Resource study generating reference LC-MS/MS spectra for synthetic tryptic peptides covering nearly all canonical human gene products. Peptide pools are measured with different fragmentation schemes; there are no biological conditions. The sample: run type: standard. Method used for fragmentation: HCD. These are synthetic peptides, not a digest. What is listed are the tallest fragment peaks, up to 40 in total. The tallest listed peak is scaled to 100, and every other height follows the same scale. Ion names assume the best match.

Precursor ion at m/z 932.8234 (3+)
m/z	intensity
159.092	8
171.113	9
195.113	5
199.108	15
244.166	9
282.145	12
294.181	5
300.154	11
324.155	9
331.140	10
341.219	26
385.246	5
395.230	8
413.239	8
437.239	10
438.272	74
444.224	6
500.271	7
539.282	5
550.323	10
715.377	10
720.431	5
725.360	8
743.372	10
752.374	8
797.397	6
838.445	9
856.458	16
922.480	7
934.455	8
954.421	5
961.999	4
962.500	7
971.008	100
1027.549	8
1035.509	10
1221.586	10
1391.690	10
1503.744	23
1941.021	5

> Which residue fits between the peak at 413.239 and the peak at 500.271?
The separation is 87.032, consistent with serine (S) at residue mass 87.032.

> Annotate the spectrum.
971.008 is y17^2+; 438.272 is y4; 341.219 is y3; 856.458 is b8; 199.108 is b2; 282.145 is b3-18; 300.154 is b3; 1391.690 is y12; 331.140 is internal SGW; 437.239 is internal LPPE; 1221.586 is y10; 550.323 is internal PPELL; 715.377 is a7; 743.372 is b7; 1035.509 is y9; 838.445 is b8-18; 244.166 is y2; 171.113 is y3^2+; 324.155 is internal PPE; 395.230 is b4-18; 725.360 is b7-18; 934.455 is y8; 1027.549 is y18^2+; 413.239 is b4; 159.092 is imm(W); 500.271 is b5; 922.480 is y16^2+; 962.500 is y17-17^2+; 444.224 is internal LSGW; 797.397 is y7; 385.246 is a4; 539.282 is b6-18; 195.113 is internal PP; 1941.021 is y17; 961.999 is y17-18^2+

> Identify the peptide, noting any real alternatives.
1) TPTLSGWLPPELLGLWTHC(cam)AQPPPK: 99%

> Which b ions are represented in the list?
b2, b3, b4, b5, b7 and b8.

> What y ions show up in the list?
y2, y3, y4, y7, y8, y9, y10, y12, y16, y17 and y18.

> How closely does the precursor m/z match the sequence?
Compared with the calculated m/z (932.8229), the error amounts to +0.5 ppm.

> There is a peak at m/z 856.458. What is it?
The ion at m/z 856.458 is b8, corresponding to the first 8 residues (TPTLSGWL), charge 1+.